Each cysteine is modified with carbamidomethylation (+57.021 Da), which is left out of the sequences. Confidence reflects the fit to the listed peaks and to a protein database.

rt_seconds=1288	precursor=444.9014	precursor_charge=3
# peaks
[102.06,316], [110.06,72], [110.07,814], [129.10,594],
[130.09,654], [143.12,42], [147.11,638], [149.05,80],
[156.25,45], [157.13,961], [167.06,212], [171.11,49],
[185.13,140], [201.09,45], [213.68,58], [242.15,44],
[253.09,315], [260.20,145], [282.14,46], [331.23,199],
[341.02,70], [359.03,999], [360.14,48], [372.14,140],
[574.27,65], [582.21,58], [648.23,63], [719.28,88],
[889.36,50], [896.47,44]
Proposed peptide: AIHDHEEAVALK (confidence 0.99)
Mods: none | Chemical formula: C58H93N17O19 | Error: -0.7 ppm | Bonds covered: 6 of 11 | Observed mass: 1331.682 Da | Stretches of unproven order: A1-I2, H3-D4, E6-V9
Explained peaks:
- y1, 147.11
- y2, 260.20
- y3, 331.23
- y8, 896.47
- b2, 185.13
- b5, 574.27
- y1-H2O, 129.10
- y1-NH3, 130.09
- a2, 157.13
- internal AV-CO, 143.12
- internal AV, 171.11
- internal EA, 201.09
- internal AVA, 242.15
- internal HD, 253.09
- Imm-E, 102.06
- Imm-H, 110.07

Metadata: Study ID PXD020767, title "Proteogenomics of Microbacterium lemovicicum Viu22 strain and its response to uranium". The specimen is from Microbacterium sp. LEw-1055. Protease: trypsin. Mass spectrometer: Q Exactive HF.